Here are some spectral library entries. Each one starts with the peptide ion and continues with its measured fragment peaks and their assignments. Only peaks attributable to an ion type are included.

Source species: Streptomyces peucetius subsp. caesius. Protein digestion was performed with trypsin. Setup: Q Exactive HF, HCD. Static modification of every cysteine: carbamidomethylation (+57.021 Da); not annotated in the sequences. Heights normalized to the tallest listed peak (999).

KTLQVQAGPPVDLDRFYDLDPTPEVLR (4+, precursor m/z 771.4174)
• m=227.104 h=43 [internal PE]
• m=228.134 h=96 [internal QV]
• m=242.151 h=47 [internal LQ]
• m=307.187 h=166 [y5++]
• m=326.174 h=53 [internal LDP]
• m=343.200 h=40 [internal TLQ]
• m=385.232 h=43 [b7++]
• m=387.271 h=120 [y3]
• m=406.240 h=63 [y7++]
• m=471.293 h=82 [b4]
• m=516.318 h=57 [y4]
• m=570.366 h=95 [b5]
• m=596.345 h=46 [y5-NH3]
• m=613.368 h=690 [y5]
• m=698.425 h=99 [b6]
• m=714.413 h=74 [y6]
• m=769.459 h=56 [b7]
• m=793.461 h=159 [y7-H2O]
• m=808.471 h=47 [b8-H2O]
• m=809.447 h=76 [b8-NH3]
• m=811.468 h=999 [y7]
• m=826.480 h=314 [b8]
• m=924.993 h=43 [y15++]
• m=926.491 h=60 [y8]
• m=1022.536 h=136 [b18++]
• m=1080.564 h=199 [y18++]
• m=1120.560 h=49 [y19-NH3++]
• m=1129.093 h=42 [y19++]
• m=1348.662 h=214 [b24++]
Estimated probability: 0.90

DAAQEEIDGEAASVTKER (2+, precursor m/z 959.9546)
• m=159.076 h=194 [a2]
• m=175.119 h=218 [y1]
• m=187.072 h=457 [b2]
• m=200.103 h=298 [internal AQ]
• m=240.099 h=86 [b3-H2O]
• m=258.109 h=478 [b3]
• m=304.161 h=99 [y2]
• m=329.146 h=122 [internal AQE]
• m=369.139 h=108 [b4-NH3]
• m=386.167 h=187 [b4]
• m=387.150 h=145 [internal QEE]
• m=432.257 h=81 [y3]
• m=458.189 h=64 [internal AQEE]
• m=497.198 h=42 [b5-H2O]
• m=498.187 h=48 [b5-NH3]
• m=515.209 h=222 [b5]
• m=533.305 h=267 [y4]
• m=626.242 h=56 [b6-H2O]
• m=627.230 h=56 [b6-NH3]
• m=632.371 h=85 [y5]
• m=638.324 h=52 [y12++]
• m=644.250 h=208 [b6]
• m=719.404 h=249 [y6]
• m=757.331 h=50 [b7]
• m=767.371 h=43 [y14++]
• m=790.442 h=214 [y7]
• m=822.893 h=121 [y15-NH3++]
• m=857.913 h=91 [y16-H2O++]
• m=861.479 h=436 [y8]
• m=950.951 h=117 [prec-H2O++]
• m=990.522 h=105 [y9]
• m=1047.542 h=845 [y10]
• m=1144.551 h=58 [y11-H2O]
• m=1145.534 h=58 [y11-NH3]
• m=1162.571 h=999 [y11]
• m=1258.623 h=43 [y12-NH3]
• m=1275.658 h=579 [y12]
• m=1386.679 h=98 [y13-H2O]
• m=1404.695 h=456 [y13]
• m=1515.721 h=89 [y14-H2O]
• m=1533.746 h=347 [y14]
• m=1661.796 h=47 [y15]
Estimated probability: 0.99